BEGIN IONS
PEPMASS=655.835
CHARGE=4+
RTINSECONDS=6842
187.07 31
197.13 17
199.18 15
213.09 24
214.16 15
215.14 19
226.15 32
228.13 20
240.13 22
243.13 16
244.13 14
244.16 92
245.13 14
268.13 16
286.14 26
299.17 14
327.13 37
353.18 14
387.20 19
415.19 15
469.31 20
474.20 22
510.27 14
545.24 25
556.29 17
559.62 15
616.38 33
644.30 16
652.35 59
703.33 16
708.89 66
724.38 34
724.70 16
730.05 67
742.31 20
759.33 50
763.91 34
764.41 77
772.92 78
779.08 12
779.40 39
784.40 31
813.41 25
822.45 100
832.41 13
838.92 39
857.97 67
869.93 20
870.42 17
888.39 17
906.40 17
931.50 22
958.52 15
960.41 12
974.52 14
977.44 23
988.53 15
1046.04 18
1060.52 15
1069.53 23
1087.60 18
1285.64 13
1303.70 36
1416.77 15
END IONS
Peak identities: y2 (244.16); y4 (469.31); y5 (616.38); y8 (974.52); y9 (1087.60); y11 (1303.70); y11^2+ (652.35); y12 (1416.77); y12^2+ (708.89); y13^2+ (772.92); y14^2+ (822.45); y15^2+ (857.97); y16^2+ (931.50); y17^2+ (988.53); y18^2+ (1046.04); y19^3+ (730.05); y20^3+ (779.08); b2 (187.07); b3 (286.14); b7 (759.33); b8 (906.40); b9 (977.44); y2-H2O (226.15); y13-H2O^2+ (763.91); y13-NH3^2+ (764.41); b3-H2O (268.13); b4-H2O (415.19); b7-NH3 (742.31); b8-H2O (888.39); b9-NH3 (960.41); PD internal (213.09); EL-CO internal (215.14); VQ internal (228.13); EL internal (243.13); FP internal (245.13); AVQ internal (299.17); PDN internal (327.13); FPDN internal (474.20); PDNFA internal (545.24); PDNFAV internal (644.30)
First choice: EGVFPDNFAVQISELDKDFPKPK
Conf.: firm
Could also be: -
Mods: none
Formula: C121H182N28O37
Calculated mass: 2619.3221 Da
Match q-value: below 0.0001
Protein: SH3 domain-containing kinase-binding protein 1 (Cd2ap, A0A8C2QK57)
Residues: 317-339

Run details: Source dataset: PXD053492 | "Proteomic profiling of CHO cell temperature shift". Sample source (organism): Cricetulus griseus. Sample conditions: strain: CHO-K1 (monoclonal antibody producing); material: cells; medium: SFM-II; treatment: 37 °C (no shift). Protein cleavage by trypsin. Data were collected with HCD fragmentation on Orbitrap Eclipse.